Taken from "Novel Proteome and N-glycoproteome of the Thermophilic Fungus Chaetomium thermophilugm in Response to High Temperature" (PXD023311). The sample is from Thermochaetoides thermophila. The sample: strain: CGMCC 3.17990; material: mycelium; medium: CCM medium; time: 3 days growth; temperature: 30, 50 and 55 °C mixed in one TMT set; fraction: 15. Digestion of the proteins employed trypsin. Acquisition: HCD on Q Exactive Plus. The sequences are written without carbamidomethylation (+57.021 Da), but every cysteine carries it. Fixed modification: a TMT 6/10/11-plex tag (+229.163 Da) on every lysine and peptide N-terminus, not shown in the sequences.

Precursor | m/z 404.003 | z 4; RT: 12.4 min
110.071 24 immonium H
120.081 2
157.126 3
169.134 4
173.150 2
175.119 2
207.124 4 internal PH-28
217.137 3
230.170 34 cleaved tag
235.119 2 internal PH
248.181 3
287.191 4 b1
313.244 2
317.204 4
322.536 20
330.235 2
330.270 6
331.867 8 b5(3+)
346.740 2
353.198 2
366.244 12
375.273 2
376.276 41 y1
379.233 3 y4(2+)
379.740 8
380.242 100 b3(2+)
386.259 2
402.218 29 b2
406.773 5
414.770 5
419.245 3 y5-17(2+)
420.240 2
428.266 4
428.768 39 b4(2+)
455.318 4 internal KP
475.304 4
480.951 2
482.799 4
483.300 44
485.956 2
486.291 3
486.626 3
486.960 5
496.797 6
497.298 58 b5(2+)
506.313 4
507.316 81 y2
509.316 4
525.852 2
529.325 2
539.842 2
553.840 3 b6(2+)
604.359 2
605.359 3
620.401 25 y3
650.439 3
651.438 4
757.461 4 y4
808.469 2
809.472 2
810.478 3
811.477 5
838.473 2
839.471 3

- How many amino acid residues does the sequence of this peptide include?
  8 residues in total.

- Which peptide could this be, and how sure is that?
  GDKPHLMK
Match confidence: 0.90
Other candidates: -

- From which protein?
  60S ribosomal protein L6 (CTHT_0009640, G0S0D6, Chaetomium thermophilum), residues 192 to 199.